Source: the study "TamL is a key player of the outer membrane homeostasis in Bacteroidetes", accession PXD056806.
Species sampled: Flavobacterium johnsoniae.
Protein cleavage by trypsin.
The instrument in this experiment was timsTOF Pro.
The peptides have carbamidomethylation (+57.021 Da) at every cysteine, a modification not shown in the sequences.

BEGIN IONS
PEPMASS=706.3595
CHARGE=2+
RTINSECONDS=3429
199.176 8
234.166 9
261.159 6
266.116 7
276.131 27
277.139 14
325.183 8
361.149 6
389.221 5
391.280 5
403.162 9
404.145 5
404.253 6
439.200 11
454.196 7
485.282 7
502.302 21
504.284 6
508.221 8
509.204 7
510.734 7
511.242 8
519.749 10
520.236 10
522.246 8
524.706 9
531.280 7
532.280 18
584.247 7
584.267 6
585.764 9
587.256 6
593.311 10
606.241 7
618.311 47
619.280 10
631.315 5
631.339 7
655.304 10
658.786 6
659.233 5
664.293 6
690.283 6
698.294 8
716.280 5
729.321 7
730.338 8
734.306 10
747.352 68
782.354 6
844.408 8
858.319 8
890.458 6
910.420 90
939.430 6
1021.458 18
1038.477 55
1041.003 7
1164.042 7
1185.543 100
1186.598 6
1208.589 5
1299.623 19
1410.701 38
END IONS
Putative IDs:
1. LLFQYESPETGK, 0.99
Mods: none
Matched intensity: 53%
Bonds covered: 7 of 11
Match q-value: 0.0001
Taxon: Flavobacterium johnsoniae
Neutral mass: 1410.704 Da
Residues the ladder does not order: P8-T10, G11-K12
Ions assigned:
531.28,y5
618.31,y6
747.35,y7
910.42,y8
1038.48,y9
519.75,y9++
1185.54,y10
502.30,b4
1208.59,b10
730.34,y7-NH3
1021.46,y9-NH3
510.73,y9-H2O++
584.27,y10-H2O++
485.28,b4-NH3
261.16,int. LF
389.22,int. LFQ
439.20,int. FQY